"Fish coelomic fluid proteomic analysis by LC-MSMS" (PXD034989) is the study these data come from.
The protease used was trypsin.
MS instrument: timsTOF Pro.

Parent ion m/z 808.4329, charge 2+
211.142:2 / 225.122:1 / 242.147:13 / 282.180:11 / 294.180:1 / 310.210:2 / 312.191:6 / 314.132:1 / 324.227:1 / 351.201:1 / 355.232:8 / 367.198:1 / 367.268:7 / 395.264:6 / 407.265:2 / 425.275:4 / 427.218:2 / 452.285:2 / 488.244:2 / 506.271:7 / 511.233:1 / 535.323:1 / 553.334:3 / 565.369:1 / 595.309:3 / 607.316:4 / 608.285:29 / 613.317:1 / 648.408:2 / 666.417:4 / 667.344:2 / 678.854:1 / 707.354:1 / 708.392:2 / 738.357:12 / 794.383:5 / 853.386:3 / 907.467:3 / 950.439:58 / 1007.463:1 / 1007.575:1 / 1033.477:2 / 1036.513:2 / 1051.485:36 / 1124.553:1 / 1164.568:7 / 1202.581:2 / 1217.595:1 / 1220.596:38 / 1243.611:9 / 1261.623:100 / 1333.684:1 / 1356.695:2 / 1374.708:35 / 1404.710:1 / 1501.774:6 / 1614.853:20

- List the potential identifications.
  1) IQLPITPDMTPSFR: 0.99

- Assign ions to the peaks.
  225.122 b2-NH3+ | 242.147 b2+ | 294.180 PIT-H2O internal | 312.191 PIT internal | 314.132 TPD internal | 324.227 LPI internal | 355.232 b3+ | 425.275 LPIT internal | 427.218 ITPD internal | 452.285 b4+ | 506.271 y4+ | 565.369 b5+ | 607.316 y5+ | 648.408 b6-H2O+ | 666.417 b6+ | 678.854 y12-H2O++ | 738.357 y6+ | 853.386 y7+ | 950.439 y8+ | 1033.477 y9-H2O+ | 1051.485 y9+ | 1164.568 y10+ | 1243.611 y11-H2O+ | 1261.623 y11+ | 1356.695 y12-H2O+ | 1374.708 y12+
Another precursor seems to contribute: LPAIPSEISVPC(+57.02)FGK, charge 2, m/z 807.93; its peaks: 211.142 b2+ | 282.180 b3+ | 351.201 y3+ | 395.264 b4+ | 511.233 y4+ | 608.285 y5+ | 707.354 y6+ | 708.392 b7+ | 794.383 y7+ | 907.467 y8+ | 1007.575 b10+ | 1036.513 y9+ | 1220.596 y11+ | 1333.684 y12+ | 1404.710 y13+ | 1501.774 y14+